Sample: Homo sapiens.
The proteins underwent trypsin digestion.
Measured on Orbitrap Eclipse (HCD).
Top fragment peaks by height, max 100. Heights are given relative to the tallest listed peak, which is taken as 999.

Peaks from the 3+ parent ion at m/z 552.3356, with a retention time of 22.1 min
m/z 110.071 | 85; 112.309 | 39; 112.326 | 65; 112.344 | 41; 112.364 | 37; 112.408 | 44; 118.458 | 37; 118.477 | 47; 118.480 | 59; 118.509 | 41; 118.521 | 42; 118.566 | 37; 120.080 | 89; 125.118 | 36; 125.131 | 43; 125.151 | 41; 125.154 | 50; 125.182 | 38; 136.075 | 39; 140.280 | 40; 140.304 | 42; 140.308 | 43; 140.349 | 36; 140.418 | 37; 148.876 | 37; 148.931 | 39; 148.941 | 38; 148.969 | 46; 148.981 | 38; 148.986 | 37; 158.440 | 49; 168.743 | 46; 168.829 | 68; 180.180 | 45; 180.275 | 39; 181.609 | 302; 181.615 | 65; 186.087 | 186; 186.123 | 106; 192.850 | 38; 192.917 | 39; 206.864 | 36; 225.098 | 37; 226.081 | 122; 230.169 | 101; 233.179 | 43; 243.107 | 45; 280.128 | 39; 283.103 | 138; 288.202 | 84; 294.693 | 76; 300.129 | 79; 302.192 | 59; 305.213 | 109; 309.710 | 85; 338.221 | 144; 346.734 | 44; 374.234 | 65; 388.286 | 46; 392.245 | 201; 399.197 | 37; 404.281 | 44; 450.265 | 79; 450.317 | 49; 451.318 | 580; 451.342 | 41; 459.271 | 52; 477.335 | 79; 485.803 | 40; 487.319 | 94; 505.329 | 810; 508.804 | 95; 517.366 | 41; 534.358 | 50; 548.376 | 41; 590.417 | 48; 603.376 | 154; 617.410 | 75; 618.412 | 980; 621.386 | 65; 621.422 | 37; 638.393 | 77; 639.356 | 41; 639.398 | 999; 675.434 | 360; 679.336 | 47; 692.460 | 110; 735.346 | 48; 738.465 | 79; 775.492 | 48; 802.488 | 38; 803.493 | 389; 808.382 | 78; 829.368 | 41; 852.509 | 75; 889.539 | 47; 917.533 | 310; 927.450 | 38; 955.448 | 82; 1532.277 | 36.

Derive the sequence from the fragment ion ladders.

The precursor ion (m/z 552.3356, charge 3+) has a neutral mass of 1653.985 Da.

From a start of water plus a proton (19.018), the y ions read from the C-terminal end:
y1 451.318: +432.300 = K(+304.21)
y3 639.398: +188.080 = tentatively G + M, or S + T, order unknown
y4 738.465: +99.067 = V
y5 852.509: +114.044 = N
Taking the last y ion from MH+ leaves 802.48 = a gap (residues unknown)

b series, N-terminal residue first, counted from a proton (1.007):
b1 392.245: +391.238 = S with the terminal +304.21
b2 505.329: +113.084 = L/I
b3 618.412: +113.083 = L/I
b4 675.434: +57.022 = G
b5 803.493: +128.059 = Q
b6 917.533: +114.040 = N

Combined: (tmtpro)-SLLGQNV(188.080 Da)K(tmtpro). These steps give only the mass of each gap. I and L are not distinguished.

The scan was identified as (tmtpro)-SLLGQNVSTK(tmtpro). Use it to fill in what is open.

ST accounts for the 188.080 gap (calc. 188.080).
Whole peptide: calculated 1653.991 Da, measured 1653.985.

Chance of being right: 99%
Peak identities:
451.32 y1
639.40 y3
738.47 y4
852.51 y5
392.25 b1
505.33 b2
618.41 b3
675.43 b4
803.49 b5
917.53 b6
534.36 y2-18
621.39 y3-18
487.32 b2-18
477.34 a2
590.42 a3
775.49 a5
889.54 a6
186.09 int GQ
243.11 int QN
300.13 int GQN
399.20 int GQNV
305.21 cleaved tag